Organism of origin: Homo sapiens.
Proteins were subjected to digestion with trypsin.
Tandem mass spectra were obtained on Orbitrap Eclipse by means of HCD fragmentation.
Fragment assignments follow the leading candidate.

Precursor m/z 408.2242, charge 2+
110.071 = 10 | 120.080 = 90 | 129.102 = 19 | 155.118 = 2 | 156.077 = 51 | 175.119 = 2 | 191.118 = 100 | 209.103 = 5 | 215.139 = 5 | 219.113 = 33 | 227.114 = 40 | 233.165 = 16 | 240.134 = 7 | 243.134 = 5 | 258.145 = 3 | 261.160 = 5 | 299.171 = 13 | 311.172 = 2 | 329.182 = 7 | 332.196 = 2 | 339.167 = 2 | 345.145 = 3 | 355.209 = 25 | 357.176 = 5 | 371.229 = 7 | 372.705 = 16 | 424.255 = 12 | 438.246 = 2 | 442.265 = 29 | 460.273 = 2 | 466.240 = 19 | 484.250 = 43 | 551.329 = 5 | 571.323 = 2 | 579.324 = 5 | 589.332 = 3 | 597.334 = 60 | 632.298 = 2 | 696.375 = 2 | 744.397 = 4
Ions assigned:
- 110.071: imm(H)
- 120.080: imm(F)
- 156.077: y1
- 191.118: a2
- 209.103: y2-H2O
- 215.139: internal LE-CO
- 219.113: b2
- 227.114: y2
- 233.165: internal FL-CO
- 240.134: internal EK-H2O
- 243.134: internal LE
- 258.145: internal EK
- 261.160: internal FL
- 299.171: y5(2+)
- 311.172: internal EKA-H2O
- 329.182: internal EKA
- 332.196: b3
- 355.209: y3
- 371.229: internal LEK
- 372.705: y6(2+)
- 442.265: internal LEKA
- 466.240: y4-H2O
- 484.250: y4
- 571.323: b5-H2O
- 579.324: y5-H2O
- 589.332: b5
- 597.334: y5
- 744.397: y6
Proposed sequence: AFLEKAH (secure, 99%)
PTMs: none
Molecular formula: C38H58N10O10
Precursor mass error: +0.1 ppm
Bond coverage: 6 of 6
Measured neutral mass: 814.434 Da
Order taken from the database: none